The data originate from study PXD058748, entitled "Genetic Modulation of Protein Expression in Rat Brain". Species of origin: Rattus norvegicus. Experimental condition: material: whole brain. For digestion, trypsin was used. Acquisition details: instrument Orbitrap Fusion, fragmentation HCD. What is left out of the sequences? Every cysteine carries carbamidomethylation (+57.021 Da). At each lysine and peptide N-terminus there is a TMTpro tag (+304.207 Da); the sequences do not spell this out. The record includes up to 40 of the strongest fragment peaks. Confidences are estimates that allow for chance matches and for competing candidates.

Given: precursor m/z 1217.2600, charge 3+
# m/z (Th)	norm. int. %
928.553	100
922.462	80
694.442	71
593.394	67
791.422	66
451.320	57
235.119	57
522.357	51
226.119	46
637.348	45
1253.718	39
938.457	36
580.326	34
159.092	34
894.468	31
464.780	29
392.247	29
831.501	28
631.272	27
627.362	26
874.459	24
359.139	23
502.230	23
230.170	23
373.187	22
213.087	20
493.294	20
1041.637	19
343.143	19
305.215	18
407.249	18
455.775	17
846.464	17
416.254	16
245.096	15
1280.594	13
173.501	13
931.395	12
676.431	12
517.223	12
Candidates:
* STSGPGMPM(ox)NWPQFEEWNPDLPHTAAK (possible, 55%)
* STSGPGM(ox)PMNWPQFEEWNPDLPHTAAK (possible, 40%)
Positional isomers that this scan does not fully resolve.
Observed mass: 3648.758 Da
Ions assigned (top candidate): 451.32 = y1, 522.36 = y2, 593.39 = y3, 694.44 = y4, 831.50 = y5, 416.25 = y5^2, 928.55 = y6, 464.78 = y6^2, 1041.64 = y7, 1253.72 = y9, 627.36 = y9^2, 392.25 = b1, 493.29 = b2, 580.33 = b3, 637.35 = b4, 791.42 = b6, 922.46 = b7, 1280.59 = b10, 676.43 = y4-H2O, 407.25 = y5-H2O^2, 455.78 = y6-H2O^2, 894.47 = a7, 213.09 = int. PD, 226.12 = int. PQ, 235.12 = int. PH, 245.10 = int. PM(ox), 343.14 = int. GPGM, 359.14 = int. PM(ox)N, 373.19 = int. PQF, 502.23 = int. PQFE, 631.27 = int. PQFEE, 159.09 = immonium W, 305.22 = whole tag